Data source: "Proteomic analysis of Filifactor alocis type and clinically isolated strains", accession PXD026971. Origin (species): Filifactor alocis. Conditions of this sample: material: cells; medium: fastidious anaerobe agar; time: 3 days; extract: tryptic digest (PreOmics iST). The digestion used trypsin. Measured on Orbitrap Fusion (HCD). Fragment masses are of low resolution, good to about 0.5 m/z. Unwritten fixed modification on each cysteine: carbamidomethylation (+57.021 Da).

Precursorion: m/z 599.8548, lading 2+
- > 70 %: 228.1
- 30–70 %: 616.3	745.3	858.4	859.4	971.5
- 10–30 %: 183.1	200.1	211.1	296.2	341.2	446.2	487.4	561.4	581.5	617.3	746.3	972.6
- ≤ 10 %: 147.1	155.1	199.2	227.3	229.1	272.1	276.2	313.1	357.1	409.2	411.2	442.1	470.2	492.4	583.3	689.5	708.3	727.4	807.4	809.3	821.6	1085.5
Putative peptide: LNILEGLGLEK (near certain)
Mods: none; Elemental formula: C54H95N13O17; Matched intensity: 72%; Bond coverage: 8 of 10; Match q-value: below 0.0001; Taxon: Filifactor alocis; Neutral mass: 1197.695 Da
Annotated peaks: y1 = 147.1, y2 = 276.2, y4 = 446.2, y6 = 616.3, y7 = 745.3, y8 = 858.4, y9 = 971.5, y10 = 1085.5, b2 = 228.1, b3 = 341.2, b5 = 583.3, b2-NH3 = 211.1, a2 = 200.1, a3 = 313.1, y6+i = 617.3, y7+i = 746.3, y8+i = 859.4, y9+i = 972.6